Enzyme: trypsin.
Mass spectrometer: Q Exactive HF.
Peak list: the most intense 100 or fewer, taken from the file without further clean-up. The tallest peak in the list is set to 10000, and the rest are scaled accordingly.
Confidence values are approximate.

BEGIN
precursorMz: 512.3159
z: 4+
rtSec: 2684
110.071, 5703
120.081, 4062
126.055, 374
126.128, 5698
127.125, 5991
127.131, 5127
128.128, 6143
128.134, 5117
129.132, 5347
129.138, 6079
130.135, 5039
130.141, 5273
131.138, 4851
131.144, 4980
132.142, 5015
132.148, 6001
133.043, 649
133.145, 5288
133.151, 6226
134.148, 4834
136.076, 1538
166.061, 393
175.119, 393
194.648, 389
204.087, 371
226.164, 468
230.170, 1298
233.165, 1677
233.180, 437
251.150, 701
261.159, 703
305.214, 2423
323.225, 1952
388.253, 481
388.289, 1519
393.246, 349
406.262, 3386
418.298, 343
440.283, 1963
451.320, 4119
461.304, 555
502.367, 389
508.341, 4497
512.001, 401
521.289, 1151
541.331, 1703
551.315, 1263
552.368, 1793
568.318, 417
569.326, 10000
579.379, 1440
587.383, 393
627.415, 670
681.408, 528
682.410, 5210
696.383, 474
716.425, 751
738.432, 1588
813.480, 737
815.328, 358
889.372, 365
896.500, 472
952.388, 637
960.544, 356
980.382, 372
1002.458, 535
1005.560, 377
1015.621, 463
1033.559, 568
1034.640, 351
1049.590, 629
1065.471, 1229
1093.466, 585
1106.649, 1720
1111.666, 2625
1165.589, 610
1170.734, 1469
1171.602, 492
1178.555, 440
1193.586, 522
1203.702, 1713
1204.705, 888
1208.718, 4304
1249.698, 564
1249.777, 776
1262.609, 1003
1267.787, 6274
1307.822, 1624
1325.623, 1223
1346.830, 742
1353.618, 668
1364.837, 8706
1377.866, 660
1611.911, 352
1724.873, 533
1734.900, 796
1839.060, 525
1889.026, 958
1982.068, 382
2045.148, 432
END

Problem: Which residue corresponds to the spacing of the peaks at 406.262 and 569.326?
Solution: For a gap of 163.064, the match is tyrosine (Y), with residue mass 163.063.

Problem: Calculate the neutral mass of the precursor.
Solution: That works out to 2045.234 Da: (m/z − 1.00728) × 4.

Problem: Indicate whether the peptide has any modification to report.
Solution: Yes, the peptide carries a TMTpro tag on the N-terminus, a TMTpro tag on K6 and a TMTpro tag on K10.

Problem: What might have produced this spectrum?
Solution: (tmtpro)-TYIPPK(tmtpro)GETK(tmtpro) (prob. 0.99)

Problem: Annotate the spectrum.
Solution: 126.128 [tag reporter], 127.125 [tag reporter], 127.131 [tag reporter], 128.128 [tag reporter], 128.134 [tag reporter], 129.132 [tag reporter], 129.138 [tag reporter], 130.135 [tag reporter], 130.141 [tag reporter], 131.138 [tag reporter], 131.144 [tag reporter], 132.142 [tag reporter], 132.148 [tag reporter], 133.145 [tag reporter], 133.151 [tag reporter], 134.148 [tag reporter], 136.076 [Y immonium], 226.164 [y1(2+)], 305.214 [cleaved tag], 406.262 [b1], 451.320 [y1], 541.331 [a2], 551.315 [b2-H2O], 552.368 [y2], 569.326 [b2], 587.383 [internal PK(tmtpro)G], 627.415 [internal PPK(tmtpro)], 681.408 [y3], 682.410 [b3], 716.425 [internal PK(tmtpro)GE], 738.432 [y4], 813.480 [internal PPK(tmtpro)GE], 1170.734 [y5], 1249.777 [y6-H2O], 1267.787 [y6], 1346.830 [y7-H2O], 1364.837 [y7]

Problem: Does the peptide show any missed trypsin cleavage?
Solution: 1, located after K6.